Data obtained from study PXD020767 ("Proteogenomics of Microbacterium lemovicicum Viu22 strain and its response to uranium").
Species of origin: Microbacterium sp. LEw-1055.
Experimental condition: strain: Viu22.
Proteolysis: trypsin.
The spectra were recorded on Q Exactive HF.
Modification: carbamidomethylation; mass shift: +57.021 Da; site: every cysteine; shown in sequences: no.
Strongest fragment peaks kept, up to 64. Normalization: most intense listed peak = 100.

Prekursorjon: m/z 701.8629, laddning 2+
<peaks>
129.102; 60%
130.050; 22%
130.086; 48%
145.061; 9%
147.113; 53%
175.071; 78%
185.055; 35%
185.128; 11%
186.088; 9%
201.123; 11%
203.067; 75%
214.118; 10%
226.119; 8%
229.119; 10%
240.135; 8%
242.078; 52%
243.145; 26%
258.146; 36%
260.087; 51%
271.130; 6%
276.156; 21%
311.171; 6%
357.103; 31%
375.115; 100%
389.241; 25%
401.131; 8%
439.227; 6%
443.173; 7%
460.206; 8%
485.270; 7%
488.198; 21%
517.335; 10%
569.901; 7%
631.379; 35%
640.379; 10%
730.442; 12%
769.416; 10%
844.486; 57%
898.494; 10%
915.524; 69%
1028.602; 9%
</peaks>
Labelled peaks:
129.102  y1-H2O
130.086  y1-NH3
145.061  internal SG
147.113  y1
175.071  a2
185.055  b2-H2O
185.128  internal LA
186.088  internal AN
201.123  internal DL-CO
203.067  b2
214.118  internal NV
229.119  internal DL
242.078  b3-H2O
243.145  internal NK
258.146  y2-H2O
260.087  b3
276.156  y2
357.103  b4-H2O
375.115  b4
389.241  y3
460.206  a5
485.270  internal NKLE
488.198  b5
517.335  y4
631.379  y5
730.442  y6
844.486  y7
898.494  y8-NH3
915.524  y8
1028.602  y9
Matches:
1. DSGDLANVNKLEK (prob. 99%)
Chemical formula: C58H99N17O23
Theoretical neutral mass: 1401.7100 Da
Error: +0.9 ppm
Neutral mass: 1401.711 Da
Residues whose order the peaks leave open: D1-S2